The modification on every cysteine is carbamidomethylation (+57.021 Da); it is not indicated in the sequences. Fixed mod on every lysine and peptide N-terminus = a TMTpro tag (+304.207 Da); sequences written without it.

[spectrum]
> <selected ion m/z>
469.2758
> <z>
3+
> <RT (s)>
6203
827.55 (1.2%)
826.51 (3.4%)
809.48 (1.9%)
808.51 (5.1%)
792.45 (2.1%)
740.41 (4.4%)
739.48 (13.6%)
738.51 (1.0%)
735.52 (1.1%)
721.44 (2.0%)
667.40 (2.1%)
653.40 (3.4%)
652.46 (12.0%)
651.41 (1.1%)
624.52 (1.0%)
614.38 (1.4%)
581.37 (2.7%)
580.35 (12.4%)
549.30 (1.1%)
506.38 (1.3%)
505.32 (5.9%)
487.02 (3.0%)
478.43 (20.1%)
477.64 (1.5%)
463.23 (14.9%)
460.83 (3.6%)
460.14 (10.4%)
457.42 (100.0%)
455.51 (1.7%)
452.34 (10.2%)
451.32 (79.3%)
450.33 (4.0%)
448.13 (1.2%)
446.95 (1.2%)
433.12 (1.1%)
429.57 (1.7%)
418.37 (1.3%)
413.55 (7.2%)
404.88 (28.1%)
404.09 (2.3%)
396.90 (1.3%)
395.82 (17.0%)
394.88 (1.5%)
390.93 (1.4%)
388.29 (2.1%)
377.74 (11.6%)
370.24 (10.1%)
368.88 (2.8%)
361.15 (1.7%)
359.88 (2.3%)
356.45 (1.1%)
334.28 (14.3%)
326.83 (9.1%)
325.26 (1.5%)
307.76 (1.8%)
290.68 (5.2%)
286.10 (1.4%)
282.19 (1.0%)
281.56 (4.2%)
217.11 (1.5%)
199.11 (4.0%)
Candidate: SIFSSEK 0.99
Theoretical neutral mass: 1404.8110 Da; Precursor error: -3.8 ppm; Share of listed intensity explained: 59%; Cleavages seen: 5 of 6; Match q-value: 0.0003; Taxon: Homo sapiens; Measured neutral mass: 1404.806 Da; Order not fixed by the main ion series: S1-I2
Marked peaks: 290.68 [y2(2+)] | 326.83 [b3(2+)] | 334.28 [y3(2+)] | 368.88 [y4-18(2+)] | 370.24 [b4(2+)] | 377.74 [y4(2+)] | 404.88 [b5-18(2+)] | 451.32 [y1] | 452.34 [y1 13C] | 463.23 [precursor-18(3+)] | 478.43 [b6(2+)] | 505.32 [b2] | 506.38 [b2 13C] | 580.35 [y2] | 581.37 [y2 13C] | 652.46 [b3] | 653.40 [b3 13C] | 667.40 [y3] | 739.48 [b4] | 740.41 [b4 13C] | 808.51 [b5-18] | 809.48 [b5-18 13C] | 826.51 [b5] | 827.55 [b5 13C]

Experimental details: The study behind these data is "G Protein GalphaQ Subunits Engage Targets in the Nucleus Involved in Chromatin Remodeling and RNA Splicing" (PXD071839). The sample was taken from Homo sapiens. Peptides were generated by digestion with trypsin. The peptide ions were fragmented by CID; the mass spectrometer was Orbitrap Fusion. The fragment scans are low resolution (about ±0.5 m/z).